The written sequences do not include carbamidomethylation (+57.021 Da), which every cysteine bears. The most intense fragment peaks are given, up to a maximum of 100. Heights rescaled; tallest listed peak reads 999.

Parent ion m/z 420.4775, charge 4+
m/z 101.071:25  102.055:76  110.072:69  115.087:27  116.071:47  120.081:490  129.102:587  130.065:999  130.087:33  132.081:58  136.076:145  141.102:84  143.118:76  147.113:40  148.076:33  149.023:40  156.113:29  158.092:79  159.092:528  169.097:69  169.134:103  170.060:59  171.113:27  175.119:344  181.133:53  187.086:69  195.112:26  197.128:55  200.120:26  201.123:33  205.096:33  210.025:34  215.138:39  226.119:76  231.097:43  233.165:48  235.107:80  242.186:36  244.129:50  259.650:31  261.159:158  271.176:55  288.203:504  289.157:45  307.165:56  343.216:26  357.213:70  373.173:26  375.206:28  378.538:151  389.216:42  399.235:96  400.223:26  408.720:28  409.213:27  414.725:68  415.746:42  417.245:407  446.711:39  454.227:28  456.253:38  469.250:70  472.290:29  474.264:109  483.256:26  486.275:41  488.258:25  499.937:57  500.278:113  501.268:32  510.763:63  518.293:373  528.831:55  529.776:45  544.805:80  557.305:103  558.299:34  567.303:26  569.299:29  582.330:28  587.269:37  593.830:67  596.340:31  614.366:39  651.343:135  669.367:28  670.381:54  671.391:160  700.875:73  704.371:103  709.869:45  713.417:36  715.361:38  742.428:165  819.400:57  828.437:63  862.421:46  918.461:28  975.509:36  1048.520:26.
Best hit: LKDKEVDFWTELR, probability 90%
Modified residues: none
Calculated monoisotopic mass: 1677.8726 Da
Precursor error: +4.9 ppm
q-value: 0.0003
Source protein: Liver carboxylesterase 1 (Ces1, Q8VCC2)
Location: 537-549
Protein's organism: Mus musculus
Observed mass: 1677.881 Da
Annotated peaks:
159.092  immonium W
288.203  y2
120.081  immonium F
417.245  y3
518.293  y4
175.119  y1
500.278  y4-H2O
704.371  y5
399.235  y3-H2O
158.092  y1-NH3
102.055  immonium E
357.213  b3
414.725  b7++
828.437  b7
271.176  y2-NH3
713.417  b6
242.186  b2
975.509  b8
501.268  y4-NH3
259.650  y4++
596.340  b5-H2O
373.173  int. DKE
400.223  y3-NH3
200.120  y3-H2O++
1048.520  y8-NH3
488.258  b8++

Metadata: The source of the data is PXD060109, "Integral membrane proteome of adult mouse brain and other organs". The biological source of the sample is Mus musculus. Recorded for this sample: genotype: wild type; material: kidney; extract: integral membrane fraction (carbonate-extracted); time: adult. Proteolysis: trypsin.